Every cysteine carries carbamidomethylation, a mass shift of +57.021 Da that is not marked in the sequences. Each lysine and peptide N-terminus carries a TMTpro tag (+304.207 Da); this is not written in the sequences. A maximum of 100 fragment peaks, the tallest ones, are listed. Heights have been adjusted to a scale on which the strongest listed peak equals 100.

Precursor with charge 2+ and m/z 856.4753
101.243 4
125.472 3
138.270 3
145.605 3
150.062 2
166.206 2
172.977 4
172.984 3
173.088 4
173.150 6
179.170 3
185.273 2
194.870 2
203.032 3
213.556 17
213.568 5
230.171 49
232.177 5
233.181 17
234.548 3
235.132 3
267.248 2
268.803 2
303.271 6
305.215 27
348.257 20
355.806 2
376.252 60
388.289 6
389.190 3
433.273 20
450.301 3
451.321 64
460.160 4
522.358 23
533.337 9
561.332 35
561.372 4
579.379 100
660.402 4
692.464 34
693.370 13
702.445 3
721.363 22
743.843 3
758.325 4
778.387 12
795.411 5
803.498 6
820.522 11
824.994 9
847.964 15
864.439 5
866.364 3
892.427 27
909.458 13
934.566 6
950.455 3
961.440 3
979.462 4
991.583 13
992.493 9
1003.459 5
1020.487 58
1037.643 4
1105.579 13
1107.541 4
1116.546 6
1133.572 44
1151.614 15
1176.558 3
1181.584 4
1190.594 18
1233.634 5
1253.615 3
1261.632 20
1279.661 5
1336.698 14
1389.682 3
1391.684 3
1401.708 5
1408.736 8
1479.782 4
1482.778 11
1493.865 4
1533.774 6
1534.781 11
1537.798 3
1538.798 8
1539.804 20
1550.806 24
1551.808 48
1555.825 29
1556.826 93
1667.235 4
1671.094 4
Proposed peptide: AGQCGNQIGAK
Confidence in the match: 0.99
Elemental formula: C59[13C]14H124N18[15N]4O22S
Precursor error: +1.6 ppm
Matched intensity: 58%
Cleavages seen: 10 of 10
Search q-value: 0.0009
Precursor neutral mass: 1710.936 Da
Order not fixed by the main ion series: none
Fragment ions: 305.215 = cleaved tag, 348.257 = a1, 376.252 = b1, 433.273 = b2, 451.321 = y1, 460.160 = int QCGN, 522.358 = y2, 533.337 = a3, 561.332 = b3, 561.372 = y3-H2O, 579.379 = y3, 692.464 = y4, 693.370 = a4, 721.363 = b4, 778.387 = b5, 803.498 = y5-NH3, 820.522 = y5, 847.964 = p-NH3++, 864.439 = a6, 892.427 = b6, 934.566 = y6, 991.583 = y7, 992.493 = a7, 1003.459 = b7-NH3, 1020.487 = b7, 1105.579 = a8, 1116.546 = b8-NH3, 1133.572 = b8, 1151.614 = y8, 1190.594 = b9, 1233.634 = a10, 1261.632 = b10, 1336.698 = y10

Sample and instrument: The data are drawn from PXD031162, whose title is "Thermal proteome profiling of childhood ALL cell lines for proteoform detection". Species sampled: Homo sapiens. Experimental condition: material: cells; health: childhood B cell precursor acute lymphoblastic leukemia; extract: soluble protein after heat treatment; fraction: 57. Proteins were subjected to digestion with trypsin. Run on Q Exactive HF, fragmented with HCD.